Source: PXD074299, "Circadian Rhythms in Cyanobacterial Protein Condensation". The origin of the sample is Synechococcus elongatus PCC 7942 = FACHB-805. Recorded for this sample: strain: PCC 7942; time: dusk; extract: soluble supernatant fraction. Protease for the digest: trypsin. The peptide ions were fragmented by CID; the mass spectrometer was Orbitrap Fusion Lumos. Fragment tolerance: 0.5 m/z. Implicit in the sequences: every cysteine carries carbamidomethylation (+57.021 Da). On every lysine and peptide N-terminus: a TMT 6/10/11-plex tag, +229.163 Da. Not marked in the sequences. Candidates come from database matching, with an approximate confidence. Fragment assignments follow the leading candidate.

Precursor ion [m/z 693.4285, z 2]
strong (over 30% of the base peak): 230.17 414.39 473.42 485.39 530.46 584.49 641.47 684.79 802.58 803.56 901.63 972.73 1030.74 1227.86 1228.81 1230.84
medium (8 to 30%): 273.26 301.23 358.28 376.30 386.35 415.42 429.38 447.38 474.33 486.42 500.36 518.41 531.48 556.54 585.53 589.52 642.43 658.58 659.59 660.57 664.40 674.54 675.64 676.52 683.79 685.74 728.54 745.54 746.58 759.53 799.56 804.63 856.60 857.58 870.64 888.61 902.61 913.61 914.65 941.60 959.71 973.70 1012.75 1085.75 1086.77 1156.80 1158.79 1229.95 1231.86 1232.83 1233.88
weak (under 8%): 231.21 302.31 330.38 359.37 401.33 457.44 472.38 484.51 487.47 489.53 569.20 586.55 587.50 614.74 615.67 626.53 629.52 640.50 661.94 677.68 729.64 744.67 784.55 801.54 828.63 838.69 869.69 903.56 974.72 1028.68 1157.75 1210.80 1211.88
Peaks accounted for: 273.26: a1, 301.23: b1, 358.28: y1-H2O, 376.30: y1, 386.35: a2, 414.39: b2, 415.42: b2 iso1, 457.44: a3, 473.42: y2, 474.33: y2 iso1, 485.39: b3, 486.42: b3 iso1, 530.46: y3, 531.48: y3 iso1, 556.54: a4, 584.49: b4, 585.53: b4 iso1, 640.50: y4-H2O, 641.47: b5, 642.43: b5 iso1, 658.58: y4, 684.79: parent-H2O 2+, 728.54: b6, 729.64: b6 iso1, 745.54: y5, 746.58: y5 iso1, 784.55: y6-H2O, 802.58: y6, 803.56: y6 iso1, 828.63: a7, 838.69: b7-H2O, 856.60: b7, 857.58: b7 iso1, 901.63: y7, 902.61: y7 iso1, 913.61: b8, 914.65: b8 iso1, 972.73: y8, 973.70: y8 iso1, 1085.75: y9, 1086.77: y9 iso1
Proposed peptide: ALAVGSQGPK (prob. 0.99)
Elemental formula: C56[13C]8H110N14[15N]2O17; Explained intensity: 60%; Bonds covered: 9 of 9; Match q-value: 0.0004; Order taken from the database: none